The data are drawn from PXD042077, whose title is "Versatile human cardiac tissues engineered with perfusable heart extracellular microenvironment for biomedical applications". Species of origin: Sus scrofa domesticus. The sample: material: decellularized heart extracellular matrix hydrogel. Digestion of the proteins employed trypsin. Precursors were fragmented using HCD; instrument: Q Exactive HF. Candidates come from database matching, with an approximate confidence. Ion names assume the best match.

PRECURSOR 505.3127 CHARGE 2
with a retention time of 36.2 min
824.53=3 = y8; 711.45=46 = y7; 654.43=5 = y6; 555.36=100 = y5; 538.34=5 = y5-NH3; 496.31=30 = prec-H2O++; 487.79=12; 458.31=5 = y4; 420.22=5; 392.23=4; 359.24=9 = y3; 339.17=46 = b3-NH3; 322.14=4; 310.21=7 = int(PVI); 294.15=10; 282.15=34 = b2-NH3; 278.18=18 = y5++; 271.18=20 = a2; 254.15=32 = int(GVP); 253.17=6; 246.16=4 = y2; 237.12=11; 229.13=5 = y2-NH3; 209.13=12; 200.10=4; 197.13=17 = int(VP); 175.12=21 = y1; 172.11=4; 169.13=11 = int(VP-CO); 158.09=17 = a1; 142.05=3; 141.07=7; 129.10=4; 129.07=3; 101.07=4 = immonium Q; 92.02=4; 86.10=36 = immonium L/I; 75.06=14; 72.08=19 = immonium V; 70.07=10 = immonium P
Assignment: [Carbamidomethyl]-QLGVPVIAR
Confidence in the match: 75%
Next best: nothing close
Precursor neutral mass: 1008.611 Da